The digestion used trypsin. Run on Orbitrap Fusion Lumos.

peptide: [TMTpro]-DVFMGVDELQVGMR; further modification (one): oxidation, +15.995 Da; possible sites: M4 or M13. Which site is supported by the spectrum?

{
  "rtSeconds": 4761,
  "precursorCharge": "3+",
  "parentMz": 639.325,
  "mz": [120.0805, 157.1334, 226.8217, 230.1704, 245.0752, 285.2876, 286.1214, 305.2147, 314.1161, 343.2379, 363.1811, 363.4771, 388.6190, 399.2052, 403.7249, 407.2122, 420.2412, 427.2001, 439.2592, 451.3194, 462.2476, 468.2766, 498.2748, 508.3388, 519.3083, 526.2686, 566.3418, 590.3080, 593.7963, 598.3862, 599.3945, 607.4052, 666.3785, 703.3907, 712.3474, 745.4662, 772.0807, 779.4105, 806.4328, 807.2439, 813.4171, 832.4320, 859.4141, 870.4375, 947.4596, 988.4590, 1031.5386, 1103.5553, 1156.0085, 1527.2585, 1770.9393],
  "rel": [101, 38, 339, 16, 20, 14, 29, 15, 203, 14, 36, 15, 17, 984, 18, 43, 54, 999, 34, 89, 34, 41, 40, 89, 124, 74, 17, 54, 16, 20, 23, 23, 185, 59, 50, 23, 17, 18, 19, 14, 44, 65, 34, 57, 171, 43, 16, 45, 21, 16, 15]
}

[TMTpro]-DVFM[Oxidation]GVDELQVGMR, with M4 as the site. Evidence: y(6)+ at 703.3907, y(7)+ at 832.4320 and y(8)+ at 947.4596. Fits M4. Does not fit M13.

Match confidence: confident
Interpreted peaks: 120.0805: imm. F, 305.2147: tag ion, 363.1811: y(3)+, 420.2412: b(1)+, 462.2476: y(4)+, 519.3083: b(2)+, 590.3080: y(5)+, 666.3785: b(3)+, 703.3907: y(6)+, 806.4328: b(5)-CH4SO+, 813.4171: b(4)+, 832.4320: y(7)+, 870.4375: b(5)+, 947.4596: y(8)+, 1103.5553: y(10)+